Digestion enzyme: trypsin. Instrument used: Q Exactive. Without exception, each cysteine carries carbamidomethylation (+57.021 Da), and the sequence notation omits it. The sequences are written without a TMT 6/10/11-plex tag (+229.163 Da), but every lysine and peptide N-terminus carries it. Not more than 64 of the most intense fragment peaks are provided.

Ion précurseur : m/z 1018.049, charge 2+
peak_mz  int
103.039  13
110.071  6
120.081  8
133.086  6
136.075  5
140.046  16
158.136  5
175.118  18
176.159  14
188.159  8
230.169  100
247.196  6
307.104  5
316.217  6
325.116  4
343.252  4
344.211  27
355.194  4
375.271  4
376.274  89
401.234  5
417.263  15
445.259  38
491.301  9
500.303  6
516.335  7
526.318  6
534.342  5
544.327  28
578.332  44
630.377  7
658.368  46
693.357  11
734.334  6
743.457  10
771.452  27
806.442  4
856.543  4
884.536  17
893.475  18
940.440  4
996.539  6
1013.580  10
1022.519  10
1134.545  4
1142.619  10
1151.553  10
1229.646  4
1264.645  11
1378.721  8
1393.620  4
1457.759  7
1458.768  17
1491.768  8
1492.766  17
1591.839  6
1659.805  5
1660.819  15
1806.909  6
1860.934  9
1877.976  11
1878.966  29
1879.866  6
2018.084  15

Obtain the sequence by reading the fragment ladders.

At charge 2+, a precursor m/z of 1018.049 gives a neutral mass of 2034.083 Da.

From a start of water plus a proton (19.018), the y ions read from the C-terminal end:
y1 376.274: +357.256 = K(+229.16)
y2 491.301: +115.027 = D
y3 578.332: +87.031 = S
y4 693.357: +115.025 = D
y5 806.442: +113.085 = L/I
y6 893.475: +87.033 = S
y7 1022.519: +129.044 = E
y8 1151.553: +129.034 = E
y9 1264.645: +113.092 = L/I
y11 1491.768: +227.123 = tentatively A + R, or L/I + N, or Q + V, order unknown
What remains between the final y ion and the whole peptide (MH+)? 543.32 = a gap of unknown composition

From the N-terminus, the b series, with one proton (1.007) as its origin:
b1 344.211: +343.204 = N with the terminal +229.16
b2 445.259: +101.048 = T
b3 544.327: +99.068 = V
b4 658.368: +114.041 = N
b5 771.452: +113.084 = L/I
b6 884.536: +113.084 = L/I
b7 1013.580: +129.044 = E
b8 1142.619: +129.039 = E
b9 1229.646: +87.027 = S
b11 1457.759: +228.113 = tentatively D + L/I, or E + V, or M + P, order unknown
b13 1659.805: +202.046 = tentatively D + S, order unknown
The last b ion falls 357.28 short of MH+ minus water, which corresponds to K(+229.16)

The peptide comes out as NTVNILEESLDSDK, calculated mass 2034.089 Da. Note that the steps do not separate L from I.

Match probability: 99%
Fragment annotation: 230.169 [intact tag]; 316.217 [a1]; 344.211 [b1]; 376.274 [y1]; 417.263 [a2]; 445.259 [b2]; 491.301 [y2]; 516.335 [a3]; 526.318 [b3-H2O]; 544.327 [b3]; 578.332 [y3]; 630.377 [a4]; 658.368 [b4]; 693.357 [y4]; 743.457 [a5]; 771.452 [b5]; 806.442 [y5]; 856.543 [a6]; 884.536 [b6]; 893.475 [y6]; 1013.580 [b7]; 1022.519 [y7]; 1142.619 [b8]; 1151.553 [y8]; 1229.646 [b9]; 1264.645 [y9]; 1457.759 [b11]; 1491.768 [y11]; 1659.805 [b13]